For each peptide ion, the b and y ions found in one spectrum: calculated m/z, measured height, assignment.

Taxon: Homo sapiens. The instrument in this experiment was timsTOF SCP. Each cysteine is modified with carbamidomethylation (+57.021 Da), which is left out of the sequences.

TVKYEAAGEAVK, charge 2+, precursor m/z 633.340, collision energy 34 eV
317.2183	999	y3
329.2183	514	b3
492.2816	558	b4
503.2824	536	y5
574.3195	287	y6
645.3566	816	y7
774.3992	426	y8
937.4625	367	y9
1020.4996	507	b10

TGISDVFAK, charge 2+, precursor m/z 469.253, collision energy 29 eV
218.1499	87	y2
272.1605	73	b3
359.1925	72	b4
365.2183	230	y3
464.2867	139	y4
474.2195	44	b5
573.2878	115	b6
579.3137	136	y5
666.3457	999	y6
720.3563	38	b7
779.4298	150	y7
836.4512	250	y8

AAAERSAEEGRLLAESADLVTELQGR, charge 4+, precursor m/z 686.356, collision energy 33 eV
352.1903	892	y6^2
473.2831	371	y4
586.2944	678	b6
602.3256	485	y5
703.3734	599	y6
802.4418	371	y7
821.4132	885	b16^2
856.9318	999	b17^2
914.4452	763	b18^2
970.9872	678	b19^2